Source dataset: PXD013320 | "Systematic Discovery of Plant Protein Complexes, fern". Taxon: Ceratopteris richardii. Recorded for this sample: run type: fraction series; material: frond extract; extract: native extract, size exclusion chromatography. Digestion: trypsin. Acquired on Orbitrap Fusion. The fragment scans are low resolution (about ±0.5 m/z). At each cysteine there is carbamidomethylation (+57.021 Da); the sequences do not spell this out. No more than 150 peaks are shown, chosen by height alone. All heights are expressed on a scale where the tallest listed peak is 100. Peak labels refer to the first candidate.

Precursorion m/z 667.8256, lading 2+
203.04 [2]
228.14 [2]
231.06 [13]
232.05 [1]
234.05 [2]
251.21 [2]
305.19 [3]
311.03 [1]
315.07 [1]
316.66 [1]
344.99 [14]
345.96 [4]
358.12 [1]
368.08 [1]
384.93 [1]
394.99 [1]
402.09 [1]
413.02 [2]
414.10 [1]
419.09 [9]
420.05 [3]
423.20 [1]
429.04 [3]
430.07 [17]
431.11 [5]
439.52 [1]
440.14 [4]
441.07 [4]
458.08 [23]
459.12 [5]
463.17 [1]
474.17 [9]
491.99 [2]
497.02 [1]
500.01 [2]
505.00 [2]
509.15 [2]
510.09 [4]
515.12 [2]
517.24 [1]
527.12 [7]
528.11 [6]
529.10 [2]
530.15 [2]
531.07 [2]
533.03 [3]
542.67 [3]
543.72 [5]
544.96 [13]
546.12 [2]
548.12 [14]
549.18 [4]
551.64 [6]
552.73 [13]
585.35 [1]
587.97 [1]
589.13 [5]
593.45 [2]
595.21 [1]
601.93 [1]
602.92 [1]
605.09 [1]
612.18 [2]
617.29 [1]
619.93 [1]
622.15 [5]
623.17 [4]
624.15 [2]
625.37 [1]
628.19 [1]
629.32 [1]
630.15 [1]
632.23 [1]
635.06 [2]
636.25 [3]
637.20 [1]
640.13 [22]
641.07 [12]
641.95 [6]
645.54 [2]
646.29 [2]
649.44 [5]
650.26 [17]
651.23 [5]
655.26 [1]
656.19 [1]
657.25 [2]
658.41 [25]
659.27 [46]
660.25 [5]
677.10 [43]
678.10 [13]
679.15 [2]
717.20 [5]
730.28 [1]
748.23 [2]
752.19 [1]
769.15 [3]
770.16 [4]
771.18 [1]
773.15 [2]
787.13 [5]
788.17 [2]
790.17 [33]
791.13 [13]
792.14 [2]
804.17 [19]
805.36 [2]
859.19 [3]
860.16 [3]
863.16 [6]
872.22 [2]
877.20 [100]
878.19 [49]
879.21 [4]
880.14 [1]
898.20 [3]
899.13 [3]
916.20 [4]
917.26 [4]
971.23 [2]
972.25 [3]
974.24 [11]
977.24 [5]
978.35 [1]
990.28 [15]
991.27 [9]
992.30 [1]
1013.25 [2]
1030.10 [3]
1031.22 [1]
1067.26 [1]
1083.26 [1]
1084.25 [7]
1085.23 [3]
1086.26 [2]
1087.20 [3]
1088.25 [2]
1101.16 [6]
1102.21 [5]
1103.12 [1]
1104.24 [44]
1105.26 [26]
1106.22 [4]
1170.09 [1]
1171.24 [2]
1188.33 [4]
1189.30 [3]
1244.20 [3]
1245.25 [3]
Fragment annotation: 203.04 [a2], 231.06 [b2], 234.05 [y2], 305.19 [y3], 344.99 [b3], 419.09 [y4], 420.05 [y4 isotope], 430.07 [a4], 440.14 [b4-H2O], 458.08 [b4], 459.12 [b4 isotope], 527.12 [b5-H2O], 531.07 [y5-NH3], 544.96 [b5], 546.12 [b5 isotope], 548.12 [y5], 549.18 [y5 isotope], 552.73 [y10^2+], 640.13 [b6-H2O], 641.07 [b6-H2O isotope], 677.10 [y6], 678.10 [y6 isotope], 769.15 [b7-H2O], 770.16 [b7-NH3], 771.18 [b7-NH3 isotope], 787.13 [b7], 788.17 [b7 isotope], 790.17 [y7], 791.13 [y7 isotope], 859.19 [y8-H2O], 877.20 [y8], 878.19 [y8 isotope], 898.20 [b8-H2O], 916.20 [b8], 972.25 [y9-H2O], 990.28 [y9], 991.27 [y9 isotope], 1084.25 [b10-NH3], 1085.23 [b10-NH3 isotope], 1104.24 [y10], 1105.26 [y10 isotope], 1188.33 [b11], 1189.30 [b11 isotope]
Proposed peptide: TENLSIEENASK
Match confidence: 99%
Modifications: none
Chemical formula: C54H91N15O24
Calculated mass: 1333.6361 Da
Matched intensity: 61%
From protein: Aspartyl aminopeptidase (KP509_11G002600, A0A8T2TUZ0)
Position in protein: 200-211
Protein's organism: Ceratopteris richardii
Measured neutral mass: 1333.637 Da